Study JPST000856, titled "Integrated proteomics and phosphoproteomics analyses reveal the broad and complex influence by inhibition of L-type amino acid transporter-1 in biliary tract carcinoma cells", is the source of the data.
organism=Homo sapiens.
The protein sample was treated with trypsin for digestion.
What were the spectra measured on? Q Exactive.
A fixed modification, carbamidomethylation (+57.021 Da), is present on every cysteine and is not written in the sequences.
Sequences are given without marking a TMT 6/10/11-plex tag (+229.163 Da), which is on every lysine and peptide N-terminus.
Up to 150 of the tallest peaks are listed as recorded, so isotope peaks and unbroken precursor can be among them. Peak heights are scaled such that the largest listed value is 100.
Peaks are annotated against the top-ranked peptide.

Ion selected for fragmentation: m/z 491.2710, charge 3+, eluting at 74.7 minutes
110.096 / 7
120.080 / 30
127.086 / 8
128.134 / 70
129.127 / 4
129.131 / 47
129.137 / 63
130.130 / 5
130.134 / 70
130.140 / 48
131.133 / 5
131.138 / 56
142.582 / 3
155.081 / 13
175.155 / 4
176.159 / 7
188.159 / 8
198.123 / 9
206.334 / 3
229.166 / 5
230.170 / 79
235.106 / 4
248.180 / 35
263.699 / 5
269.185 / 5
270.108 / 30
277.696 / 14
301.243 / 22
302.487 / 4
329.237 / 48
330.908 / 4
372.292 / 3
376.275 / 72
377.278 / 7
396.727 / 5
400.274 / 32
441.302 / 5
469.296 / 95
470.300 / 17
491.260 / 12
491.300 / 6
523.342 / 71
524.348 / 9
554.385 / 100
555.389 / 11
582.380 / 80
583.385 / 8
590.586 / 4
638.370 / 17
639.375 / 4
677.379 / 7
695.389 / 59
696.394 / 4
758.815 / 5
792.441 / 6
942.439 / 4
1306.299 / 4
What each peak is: 120.080 -> immonium F; 127.086 -> int PG-CO; 128.134 -> reporter ion; 129.127 -> reporter ion; 129.131 -> reporter ion; 129.137 -> reporter ion; 130.130 -> reporter ion; 130.134 -> reporter ion; 130.140 -> reporter ion; 131.133 -> reporter ion; 131.138 -> reporter ion; 155.081 -> int PG; 230.170 -> whole tag; 270.108 -> int PGD; 301.243 -> a(1)+; 329.237 -> b(1)+; 376.275 -> y(1)+; 377.278 -> y(1)+ iso1; 396.727 -> y(5)++; 400.274 -> b(2)+; 469.296 -> b(3)-H3PO4+; 470.300 -> b(3)-H3PO4+ iso1; 523.342 -> y(2)+; 524.348 -> y(2)+ iso1; 582.380 -> b(4)-H3PO4+; 583.385 -> b(4)-H3PO4+ iso1; 638.370 -> y(3)+; 639.375 -> y(3)+ iso1; 677.379 -> y(4)-H2O+; 695.389 -> y(4)+; 696.394 -> y(4)+ iso1; 792.441 -> y(5)+
Candidate peptides:
#1 VAS[Phospho]LPGDFK (confidence 0.99)
Modified residues: phosphorylation on S3
Mass error: +1.5 ppm
Matched intensity: 80%
Cleavages seen: 7 of 8
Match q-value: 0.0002
Protein match: Retinoic acid-induced protein 1 (RAI1, Q7Z5J4)
Protein's organism: Homo sapiens